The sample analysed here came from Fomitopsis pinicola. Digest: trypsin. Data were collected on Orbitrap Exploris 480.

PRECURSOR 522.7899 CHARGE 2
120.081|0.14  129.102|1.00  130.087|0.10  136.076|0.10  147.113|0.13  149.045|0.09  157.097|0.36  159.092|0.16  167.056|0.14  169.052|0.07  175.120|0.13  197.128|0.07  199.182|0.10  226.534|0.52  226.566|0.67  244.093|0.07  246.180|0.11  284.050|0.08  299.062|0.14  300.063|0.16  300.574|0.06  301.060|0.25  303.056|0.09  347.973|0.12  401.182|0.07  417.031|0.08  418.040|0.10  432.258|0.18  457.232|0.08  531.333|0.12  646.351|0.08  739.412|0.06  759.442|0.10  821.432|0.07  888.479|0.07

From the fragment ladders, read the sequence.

Taking the precursor at m/z 522.7899 with its charge of 2+, we get a neutral mass of 1043.565 Da.

y ions read from the C-terminal end; the starting point is water plus a proton (19.018):
y1 147.113: +128.095 = K
y2 246.180: +99.067 = V
y3 432.258: +186.078 = W
y4 531.333: +99.075 = V
y5 646.351: +115.018 = D
y6 759.442: +113.091 = L/I
y7 888.479: +129.037 = E
From the end of the y ladder to the whole peptide (MH+): 156.09 = tentatively R, or G + V, order unknown

Reading, N- to C-terminus: [gap 156.09]ELDVWVK (unresolved stretches are given as masses). L stands for leucine or isoleucine, which have the same mass.

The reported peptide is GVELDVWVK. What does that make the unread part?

The gap of 156.09 is GV, calculated 156.090.
Its calculated mass is 1043.565 Da, and the precursor gives 1043.565.

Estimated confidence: confident, 99%
Annotation: 129.102 a2, 130.087 y1-NH3, 147.113 y1, 157.097 b2, 159.092 imm. W, 246.180 y2, 401.182 internal DVW, 432.258 y3, 457.232 internal VELD, 531.333 y4, 646.351 y5, 759.442 y6, 888.479 y7